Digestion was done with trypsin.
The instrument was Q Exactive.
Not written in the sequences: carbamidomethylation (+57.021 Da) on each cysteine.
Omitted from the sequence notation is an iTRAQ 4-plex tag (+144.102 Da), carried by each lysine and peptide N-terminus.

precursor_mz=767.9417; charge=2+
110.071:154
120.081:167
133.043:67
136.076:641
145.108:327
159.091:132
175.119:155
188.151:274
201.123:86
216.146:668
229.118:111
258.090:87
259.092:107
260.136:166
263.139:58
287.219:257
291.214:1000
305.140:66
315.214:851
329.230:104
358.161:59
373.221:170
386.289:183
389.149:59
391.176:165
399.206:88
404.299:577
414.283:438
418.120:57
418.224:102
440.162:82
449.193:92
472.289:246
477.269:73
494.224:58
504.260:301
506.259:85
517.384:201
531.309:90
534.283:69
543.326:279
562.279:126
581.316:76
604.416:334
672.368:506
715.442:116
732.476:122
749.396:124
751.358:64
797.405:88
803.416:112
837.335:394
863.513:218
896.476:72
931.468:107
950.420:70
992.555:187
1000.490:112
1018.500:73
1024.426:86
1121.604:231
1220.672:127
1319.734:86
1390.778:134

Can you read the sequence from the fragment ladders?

For the precursor at m/z 767.9417 in charge state 2+, the neutral mass is 1533.869 Da.

With water plus a proton (19.018) as the starting point, the y ladder from the C-terminus reads:
y1 291.214: +272.196 = K(+144.10)
y2 404.299: +113.085 = L/I
y3 517.384: +113.085 = L/I
y4 604.416: +87.032 = S
y5 732.476: +128.060 = Q
y6 863.513: +131.037 = M
y7 992.555: +129.042 = E
y8 1121.604: +129.049 = E
y9 1220.672: +99.068 = V
y10 1319.734: +99.062 = V
Beyond the last y ion, up to the whole peptide (MH+): 215.14 = A with the terminal +144.10

b-ion ladder, read starting at the N-terminus, from a single proton (1.007):
b1 216.146: +215.139 = A with the terminal +144.10
b2 315.214: +99.068 = V
b3 414.283: +99.069 = V
b4 543.326: +129.043 = E
b5 672.368: +129.042 = E
b6 803.416: +131.048 = M
b7 931.468: +128.052 = Q
b8 1018.500: +87.032 = S
Delta mass, final b ion to full peptide (MH+ minus water): 498.37 = residues left unassigned

The matched peptide is AVVEEMQSLLK, calculated mass 1533.868 Da. The masses do not tell L from I, so that choice is not read from the ladders.

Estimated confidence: almost certain, 99%
Peak labels: {"145.108": "tag ion", "188.151": "a1", "201.123": "internal-SL", "216.146": "b1", "229.118": "internal-VE", "259.092": "internal-EE", "287.219": "a2", "291.214": "y1", "315.214": "b2", "358.161": "internal-VEE", "386.289": "a3", "389.149": "internal-EMQ", "404.299": "y2", "414.283": "b3", "517.384": "y3", "543.326": "b4", "604.416": "y4", "672.368": "b5", "715.442": "y5-NH3", "732.476": "y5", "803.416": "b6", "863.513": "y6", "931.468": "b7", "992.555": "y7", "1000.490": "b8-H2O", "1018.500": "b8", "1121.604": "y8", "1220.672": "y9", "1319.734": "y10"}